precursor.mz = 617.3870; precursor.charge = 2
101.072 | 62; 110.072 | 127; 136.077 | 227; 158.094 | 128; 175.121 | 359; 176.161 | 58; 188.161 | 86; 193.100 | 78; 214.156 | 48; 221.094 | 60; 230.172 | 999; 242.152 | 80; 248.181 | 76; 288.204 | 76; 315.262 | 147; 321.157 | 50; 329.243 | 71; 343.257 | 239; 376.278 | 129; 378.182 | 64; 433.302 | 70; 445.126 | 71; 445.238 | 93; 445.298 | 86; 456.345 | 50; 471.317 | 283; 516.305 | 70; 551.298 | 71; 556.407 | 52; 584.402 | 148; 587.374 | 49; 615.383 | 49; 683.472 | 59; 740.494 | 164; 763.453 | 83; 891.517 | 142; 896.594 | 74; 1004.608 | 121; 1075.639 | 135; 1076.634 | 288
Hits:
* (+229.16)-LQLVGVGYR (99%)
Modifications: a TMT 6/10/11-plex tag on the N-terminus; Calculated mass: 1232.7444 Da; Mass error: +12.2 ppm; Matched intensity: 67%
Ions assigned:
101.072 | 62 <imm(Q)>; 110.072 | 127 <none>; 136.077 | 227 <imm(Y)>; 158.094 | 128 <y1-NH3>; 175.121 | 359 <y1>; 176.161 | 58 <none>; 188.161 | 86 <none>; 193.100 | 78 <int(GY-CO)>; 214.156 | 48 <int(QL-CO)>; 221.094 | 60 <int(GY)>; 230.172 | 999 <cleaved tag>; 242.152 | 80 <int(QL)>; 248.181 | 76 <none>; 288.204 | 76 <none>; 315.262 | 147 <a1>; 321.157 | 50 <y2-NH3>; 329.243 | 71 <none>; 343.257 | 239 <b1>; 376.278 | 129 <none>; 378.182 | 64 <y3-NH3>; 433.302 | 70 <none>; 445.126 | 71 <none>; 445.238 | 93 <none>; 445.298 | 86 <none>; 456.345 | 50 <none>; 471.317 | 283 <b2>; 516.305 | 70 <none>; 551.298 | 71 <y5>; 556.407 | 52 <a3>; 584.402 | 148 <b3>; 587.374 | 49 <none>; 615.383 | 49 <none>; 683.472 | 59 <b4>; 740.494 | 164 <b5>; 763.453 | 83 <y7>; 891.517 | 142 <y8>; 896.594 | 74 <none>; 1004.608 | 121 <none>; 1075.639 | 135 <none>; 1076.634 | 288 <none>

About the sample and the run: A single TMT-labelled proteomics run of an Erwinia sample, apparently testing acquisition settings (Top10 HCD, isolation width 2, stepped collision energy 45, 60 min gradient). Proteolytic enzyme: trypsin. Peptide fragmentation: HCD.